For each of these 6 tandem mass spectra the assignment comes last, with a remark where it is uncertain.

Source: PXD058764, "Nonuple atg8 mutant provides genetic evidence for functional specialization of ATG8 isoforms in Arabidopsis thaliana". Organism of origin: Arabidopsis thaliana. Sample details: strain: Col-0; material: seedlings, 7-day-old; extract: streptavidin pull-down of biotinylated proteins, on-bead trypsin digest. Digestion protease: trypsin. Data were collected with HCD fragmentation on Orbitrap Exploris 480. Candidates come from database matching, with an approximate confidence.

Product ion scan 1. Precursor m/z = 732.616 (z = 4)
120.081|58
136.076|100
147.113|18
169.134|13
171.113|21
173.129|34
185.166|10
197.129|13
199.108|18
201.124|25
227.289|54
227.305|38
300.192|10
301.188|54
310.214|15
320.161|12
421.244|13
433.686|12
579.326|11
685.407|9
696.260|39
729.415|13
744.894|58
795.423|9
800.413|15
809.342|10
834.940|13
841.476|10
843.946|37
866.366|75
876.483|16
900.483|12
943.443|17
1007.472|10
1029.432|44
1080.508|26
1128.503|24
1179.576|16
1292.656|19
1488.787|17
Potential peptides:
1) HEDAENIGYVIPTPVIVHFIQ(deam)DYEK (90%)
Bond coverage: 13 of 24
Neutral mass: 2926.435 Da
Marked peaks:
120.08,Imm-F
136.08,Imm-Y
147.11,y1
169.13,int(PV-CO)
171.11,int(IG)
197.13,int(PV)
199.11,int(PT)
310.21,int(VIP)
320.16,int(GYV)
433.69,b8²⁺
696.26,b6
744.89,y12²⁺
795.42,y13²⁺
809.34,b7
834.94,y14-H2O²⁺
843.95,y14²⁺
866.37,b8
900.48,y15²⁺
943.44,y7
1029.43,b9
1080.51,y8
1128.50,b10
1179.58,y9
1292.66,y10
1488.79,y12

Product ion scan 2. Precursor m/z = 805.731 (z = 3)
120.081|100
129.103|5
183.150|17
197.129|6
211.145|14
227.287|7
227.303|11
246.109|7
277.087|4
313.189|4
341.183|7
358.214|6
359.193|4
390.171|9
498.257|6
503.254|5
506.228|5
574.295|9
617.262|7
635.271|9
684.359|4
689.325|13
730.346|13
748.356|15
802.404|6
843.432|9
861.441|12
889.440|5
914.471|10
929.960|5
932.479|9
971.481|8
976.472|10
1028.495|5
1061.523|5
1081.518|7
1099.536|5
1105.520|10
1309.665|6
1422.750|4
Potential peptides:
1) GAPAQLIEAMNTLESSIN(deam)GNLDR (90%)
Bond coverage: 6 of 22
Neutral mass: 2414.171 Da
Marked peaks:
574.30,y5
689.33,y6
802.40,y7
889.44,y8
976.47,y9
1105.52,y10

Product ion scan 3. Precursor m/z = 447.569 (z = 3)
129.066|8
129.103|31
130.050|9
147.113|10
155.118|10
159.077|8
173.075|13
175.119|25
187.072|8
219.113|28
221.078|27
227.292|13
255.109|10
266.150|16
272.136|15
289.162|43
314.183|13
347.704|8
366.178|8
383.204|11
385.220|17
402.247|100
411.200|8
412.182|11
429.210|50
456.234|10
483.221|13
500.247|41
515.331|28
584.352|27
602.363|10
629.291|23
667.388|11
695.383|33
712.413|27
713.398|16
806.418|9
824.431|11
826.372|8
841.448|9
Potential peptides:
1) KGQDAEQS(-h2o)LLNR (85%)
Bond coverage: 9 of 11
Neutral mass: 1339.685 Da
Marked peaks:
159.08,int(DA-CO)
175.12,y1
187.07,int(DA)
272.14,y2-NH3
289.16,y2
314.18,b3
347.70,y6-H2O²⁺
385.22,y3-NH3
402.25,y3
411.20,b4-H2O
412.18,b4-NH3
429.21,b4
483.22,b5-NH3
500.25,b5
515.33,y4
584.35,y5
629.29,b6
695.38,y6-NH3
712.41,y6
824.43,y7-NH3
826.37,b8
841.45,y7

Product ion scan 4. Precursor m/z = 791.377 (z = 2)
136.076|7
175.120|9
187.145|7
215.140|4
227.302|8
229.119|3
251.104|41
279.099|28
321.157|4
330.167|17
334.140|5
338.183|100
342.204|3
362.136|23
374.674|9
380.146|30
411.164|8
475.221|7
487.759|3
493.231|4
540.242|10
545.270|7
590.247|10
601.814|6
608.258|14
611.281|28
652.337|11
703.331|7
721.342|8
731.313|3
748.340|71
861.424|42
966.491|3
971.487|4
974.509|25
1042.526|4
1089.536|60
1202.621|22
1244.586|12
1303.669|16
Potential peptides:
1) DYTIDLLHASDYR (99%)
Bond coverage: 10 of 12
Neutral mass: 1580.739 Da
Specificity: one end was not made by the enzyme
Marked peaks:
136.08,Imm-Y
175.12,y1
187.15,int(TI-CO)
215.14,int(TI)
229.12,int(ID)
251.10,a2
279.10,b2
321.16,y2-NH3
330.17,int(TID)
338.18,y2
342.20,int(IDL)
362.14,b3-H2O
374.67,y6²⁺
380.15,b3
411.16,int(HASD)
475.22,b4-H2O
487.76,y8²⁺
493.23,b4
540.24,y4
545.27,y9²⁺
590.25,b5-H2O
601.81,y10²⁺
608.26,b5
611.28,y5
652.34,y11²⁺
703.33,b6-H2O
721.34,b6
731.31,y6-NH3
748.34,y6
861.42,y7
971.49,b8
974.51,y8
1042.53,b9
1089.54,y9
1202.62,y10
1244.59,b11
1303.67,y11

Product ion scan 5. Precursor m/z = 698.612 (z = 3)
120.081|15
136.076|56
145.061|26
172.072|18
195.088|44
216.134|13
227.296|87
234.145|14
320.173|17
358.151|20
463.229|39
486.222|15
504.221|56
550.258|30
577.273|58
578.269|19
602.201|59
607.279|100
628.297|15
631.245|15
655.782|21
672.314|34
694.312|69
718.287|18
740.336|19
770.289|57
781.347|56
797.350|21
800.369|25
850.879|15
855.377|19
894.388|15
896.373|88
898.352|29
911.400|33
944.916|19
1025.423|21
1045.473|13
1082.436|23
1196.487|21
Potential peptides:
1) RYS(ph)DPAQNGEDSSGSGGSSR (98%)
Bond coverage: 12 of 19
Neutral mass: 2092.814 Da
Marked peaks:
136.08,Imm-Y
145.06,int(SG)
172.07,int(NG)
320.17,b2
463.23,y5
486.22,b9-H3PO4²⁺
504.22,b4-H3PO4
550.26,y6
602.20,b4
607.28,y7
672.31,b6-H3PO4
694.31,y8
770.29,b6
781.35,y9
800.37,b7-H3PO4
896.37,y10
898.35,b7
1025.42,y11
1082.44,y12
1196.49,y13

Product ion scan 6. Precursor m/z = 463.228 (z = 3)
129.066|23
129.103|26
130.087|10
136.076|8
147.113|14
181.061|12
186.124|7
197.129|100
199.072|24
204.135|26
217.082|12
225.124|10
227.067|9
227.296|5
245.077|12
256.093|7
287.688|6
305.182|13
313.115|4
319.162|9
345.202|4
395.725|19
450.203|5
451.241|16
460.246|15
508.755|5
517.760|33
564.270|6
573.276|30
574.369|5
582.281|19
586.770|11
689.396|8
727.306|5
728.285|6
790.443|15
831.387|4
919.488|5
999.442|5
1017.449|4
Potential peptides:
1) (pyro)-EIEDETDRITGK (75%)
Neutral mass: 1386.662 Da
Marked peaks:
129.10,y1-H2O
130.09,y1-NH3
147.11,y1
186.12,y2-H2O
197.13,a2
199.07,int(TD-H2O)
204.14,y2
217.08,int(TD)
225.12,b2
227.07,int(ED-H2O)
245.08,int(ED)
287.69,y5²⁺
305.18,y3
345.20,y6²⁺
395.73,y7²⁺
451.24,y8-H2O²⁺
460.25,y8²⁺
508.76,y9-H2O²⁺
517.76,y9²⁺
573.28,y10-H2O²⁺
574.37,y5
582.28,y10²⁺
689.40,y6
790.44,y7
919.49,y8